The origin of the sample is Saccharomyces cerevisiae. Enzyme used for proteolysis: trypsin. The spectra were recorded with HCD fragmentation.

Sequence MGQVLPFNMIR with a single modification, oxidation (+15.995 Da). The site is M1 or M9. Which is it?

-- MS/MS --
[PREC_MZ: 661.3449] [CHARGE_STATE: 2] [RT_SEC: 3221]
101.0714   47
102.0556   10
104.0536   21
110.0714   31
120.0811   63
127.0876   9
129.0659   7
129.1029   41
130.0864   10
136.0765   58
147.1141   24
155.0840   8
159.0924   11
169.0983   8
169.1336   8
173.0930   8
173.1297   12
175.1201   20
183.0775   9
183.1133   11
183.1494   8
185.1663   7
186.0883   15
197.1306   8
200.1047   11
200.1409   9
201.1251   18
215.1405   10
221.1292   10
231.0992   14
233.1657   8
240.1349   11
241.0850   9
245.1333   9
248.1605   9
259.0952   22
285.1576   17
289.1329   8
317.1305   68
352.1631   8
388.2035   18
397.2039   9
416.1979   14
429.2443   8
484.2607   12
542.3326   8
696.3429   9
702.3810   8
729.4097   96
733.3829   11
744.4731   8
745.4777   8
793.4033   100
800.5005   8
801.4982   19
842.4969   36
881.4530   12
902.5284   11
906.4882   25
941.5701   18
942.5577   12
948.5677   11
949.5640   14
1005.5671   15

b3 at 317.1305, y6 at 793.4033 and y7 at 906.4882 will fit M9 but will not fit M1. With the modification at M9, the peptide reads MGQVLPFNM(ox)IR.

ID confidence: 99%
Annotation: y1 +R (175.1201); y5 (696.3429); y6 +P (793.4033); y6(2+) (397.2039); y7 +L (906.4882); y8 +V (1005.5671); b3 +MGQ (317.1305); b4 +V (416.1979); y6-CH4SO (729.4097); a3 (289.1329); a4 (388.2035); int. GQV (285.1576); immonium Q (101.0714); immonium M (104.0536); immonium F (120.0811)